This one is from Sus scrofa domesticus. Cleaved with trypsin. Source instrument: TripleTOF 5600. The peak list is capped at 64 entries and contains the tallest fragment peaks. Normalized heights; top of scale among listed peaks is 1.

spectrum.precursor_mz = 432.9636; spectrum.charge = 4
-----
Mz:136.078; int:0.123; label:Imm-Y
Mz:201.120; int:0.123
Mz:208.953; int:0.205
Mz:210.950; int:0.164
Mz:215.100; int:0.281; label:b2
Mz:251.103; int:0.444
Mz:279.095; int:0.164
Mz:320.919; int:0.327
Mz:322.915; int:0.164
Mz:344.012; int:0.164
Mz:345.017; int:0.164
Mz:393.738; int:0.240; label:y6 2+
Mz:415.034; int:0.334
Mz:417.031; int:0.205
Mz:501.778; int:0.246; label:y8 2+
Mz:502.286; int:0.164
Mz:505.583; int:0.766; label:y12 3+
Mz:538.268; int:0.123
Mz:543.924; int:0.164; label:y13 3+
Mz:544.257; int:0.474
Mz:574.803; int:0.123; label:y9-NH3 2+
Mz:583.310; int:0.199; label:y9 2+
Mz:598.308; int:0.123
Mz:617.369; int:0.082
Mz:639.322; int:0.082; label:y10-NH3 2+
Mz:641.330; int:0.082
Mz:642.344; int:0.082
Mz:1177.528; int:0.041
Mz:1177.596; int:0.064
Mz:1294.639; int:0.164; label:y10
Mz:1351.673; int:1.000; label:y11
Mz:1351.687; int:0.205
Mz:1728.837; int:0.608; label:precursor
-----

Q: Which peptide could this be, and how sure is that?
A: VDYGEYTDKNNVRR
Est. probability: 0.99

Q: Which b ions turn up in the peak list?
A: b2.

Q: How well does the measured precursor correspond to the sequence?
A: The calculated m/z is 432.9630, so the error is +1.5 ppm.